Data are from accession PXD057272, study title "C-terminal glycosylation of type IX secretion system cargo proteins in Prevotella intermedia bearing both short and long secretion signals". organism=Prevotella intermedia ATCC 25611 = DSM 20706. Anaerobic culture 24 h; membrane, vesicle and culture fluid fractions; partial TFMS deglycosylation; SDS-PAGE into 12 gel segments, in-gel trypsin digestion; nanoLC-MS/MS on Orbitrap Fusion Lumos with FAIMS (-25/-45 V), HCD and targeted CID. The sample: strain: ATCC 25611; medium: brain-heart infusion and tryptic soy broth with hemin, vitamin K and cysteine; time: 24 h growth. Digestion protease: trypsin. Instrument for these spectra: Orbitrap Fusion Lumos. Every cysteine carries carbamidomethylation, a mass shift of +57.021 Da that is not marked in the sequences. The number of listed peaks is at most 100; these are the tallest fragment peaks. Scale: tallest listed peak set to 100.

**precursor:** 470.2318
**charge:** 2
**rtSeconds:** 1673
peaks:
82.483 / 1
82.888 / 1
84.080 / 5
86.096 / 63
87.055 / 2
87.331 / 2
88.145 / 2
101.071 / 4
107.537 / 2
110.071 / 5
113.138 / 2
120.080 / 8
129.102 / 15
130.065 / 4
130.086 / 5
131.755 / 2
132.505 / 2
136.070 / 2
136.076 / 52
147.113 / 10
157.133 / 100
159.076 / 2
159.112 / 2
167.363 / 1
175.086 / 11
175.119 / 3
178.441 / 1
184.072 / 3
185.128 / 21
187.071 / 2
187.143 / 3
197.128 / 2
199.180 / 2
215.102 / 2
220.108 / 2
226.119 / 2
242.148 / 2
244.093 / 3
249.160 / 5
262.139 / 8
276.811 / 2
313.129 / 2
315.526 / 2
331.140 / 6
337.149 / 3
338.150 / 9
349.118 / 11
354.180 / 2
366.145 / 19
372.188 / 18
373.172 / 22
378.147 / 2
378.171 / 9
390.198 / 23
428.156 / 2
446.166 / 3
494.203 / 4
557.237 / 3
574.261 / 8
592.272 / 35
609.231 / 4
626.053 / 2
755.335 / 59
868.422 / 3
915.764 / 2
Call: ALYW[Oxidation]QDK 90%
Modifications: oxidation on W4; Calculated monoisotopic mass: 938.4498 Da; Precursor error: -0.8 ppm; Cleavages seen: 6 of 6; Order taken from the database: none
Assigned peaks: 147.113 (y1) | 262.139 (y2) | 390.198 (y3) | 592.272 (y4) | 755.335 (y5) | 378.171 (y5 2+) | 868.422 (y6) | 185.128 (b2) | 129.102 (y1-H2O) | 130.086 (y1-NH3) | 372.188 (y3-H2O) | 373.172 (y3-NH3) | 574.261 (y4-H2O) | 157.133 (a2) | 244.093 (internal QD) | 331.140 (internal W[Oxidation]Q) | 338.150 (internal YW[Oxidation]-CO) | 366.145 (internal YW[Oxidation]) | 446.166 (internal W[Oxidation]QD) | 494.203 (internal YW[Oxidation]Q) | 609.231 (internal YW[Oxidation]QD) | 84.080 (imm(K-NH3)) | 86.096 (imm(L/I)) | 101.071 (imm(Q)) | 136.076 (imm(Y))